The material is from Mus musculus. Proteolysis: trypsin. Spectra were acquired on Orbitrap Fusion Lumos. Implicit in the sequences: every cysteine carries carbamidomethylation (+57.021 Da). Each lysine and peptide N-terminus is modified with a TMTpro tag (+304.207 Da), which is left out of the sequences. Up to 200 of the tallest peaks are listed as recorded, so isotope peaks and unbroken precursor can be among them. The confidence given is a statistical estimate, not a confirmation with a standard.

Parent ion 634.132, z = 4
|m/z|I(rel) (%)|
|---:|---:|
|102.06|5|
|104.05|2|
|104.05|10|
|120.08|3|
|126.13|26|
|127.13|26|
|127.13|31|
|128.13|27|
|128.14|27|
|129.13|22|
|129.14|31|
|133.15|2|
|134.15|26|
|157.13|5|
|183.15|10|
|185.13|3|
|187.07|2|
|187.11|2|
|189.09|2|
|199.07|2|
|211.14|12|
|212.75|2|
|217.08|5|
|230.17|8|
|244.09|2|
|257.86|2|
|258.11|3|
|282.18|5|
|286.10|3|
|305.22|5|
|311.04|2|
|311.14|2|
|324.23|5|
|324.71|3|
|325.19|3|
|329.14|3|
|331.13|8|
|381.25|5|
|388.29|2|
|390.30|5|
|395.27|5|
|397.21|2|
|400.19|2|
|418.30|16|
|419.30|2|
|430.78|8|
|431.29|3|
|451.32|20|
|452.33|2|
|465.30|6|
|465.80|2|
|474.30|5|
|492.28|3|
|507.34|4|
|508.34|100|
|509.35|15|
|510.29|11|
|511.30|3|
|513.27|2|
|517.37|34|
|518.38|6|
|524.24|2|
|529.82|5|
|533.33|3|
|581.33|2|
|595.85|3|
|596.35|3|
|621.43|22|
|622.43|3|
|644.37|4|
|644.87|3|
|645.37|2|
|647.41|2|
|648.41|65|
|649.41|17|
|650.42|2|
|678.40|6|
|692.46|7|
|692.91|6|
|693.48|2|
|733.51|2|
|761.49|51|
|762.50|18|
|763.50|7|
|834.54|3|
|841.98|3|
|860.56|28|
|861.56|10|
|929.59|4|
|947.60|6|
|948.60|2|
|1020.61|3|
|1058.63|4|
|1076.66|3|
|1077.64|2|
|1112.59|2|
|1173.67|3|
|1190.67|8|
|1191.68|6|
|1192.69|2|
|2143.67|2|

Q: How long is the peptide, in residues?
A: A total of 19 residues.

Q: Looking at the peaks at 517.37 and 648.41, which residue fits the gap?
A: That is a gap of 131.04, so it matches methionine (M) (residue mass 131.04).

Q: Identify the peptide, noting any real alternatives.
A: IVMLVSENPLLADAAALGK
P(correct): 99%

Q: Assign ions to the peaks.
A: 451.32 (y1); 508.34 (y2); 621.43 (y3); 834.54 (y6); 1020.61 (y8); 418.30 (b1); 517.37 (b2); 648.41 (b3); 761.49 (b4); 860.56 (b5); 947.60 (b6); 1190.67 (b8); 929.59 (b6-H2O); 1058.63 (b7-H2O); 390.30 (a1); 157.13 (internal-LA-CO); 183.15 (internal-PL-CO); 185.13 (internal-LA); 187.07 (internal-AD); 187.11 (internal-VS); 189.09 (internal-SE-CO); 199.07 (internal-SE-H2O); 211.14 (internal-PL); 217.08 (internal-SE); 244.09 (internal-EN); 258.11 (internal-ADA); 324.23 (internal-PLL); 325.19 (internal-NPL); 329.14 (internal-ADAA); 331.13 (internal-SEN); 395.27 (internal-PLLA); 510.29 (internal-PLLAD); 581.33 (internal-PLLADA); 102.06 (E immonium); 104.05 (M immonium); 305.22 (cleaved tag); 126.13 (reporter); 127.13 (reporter); 127.13 (reporter); 128.13 (reporter); 128.14 (reporter); 129.13 (reporter); 129.14 (reporter); 133.15 (reporter); 134.15 (reporter); 419.30 (b1+i); 452.33 (y1+i); 509.35 (y2+i); 511.30 (internal-PLLAD+i); 518.38 (b2+i); 622.43 (y3+i); 649.41 (b3+i); 650.42 (b3+2i); 762.50 (b4+i); 763.50 (b4+2i); 861.56 (b5+i); 948.60 (b6+i); 1191.68 (b8+i); 1192.69 (b8+2i)

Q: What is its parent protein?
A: Ankyrin repeat and MYND domain-containing protein 2 (Ankmy2, Q3TPE9), residues 178 to 196.

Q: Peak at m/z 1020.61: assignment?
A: The ion observed at m/z 1020.61 is y8. It represents the last 8 residues (ADAAALGK), charge 1+.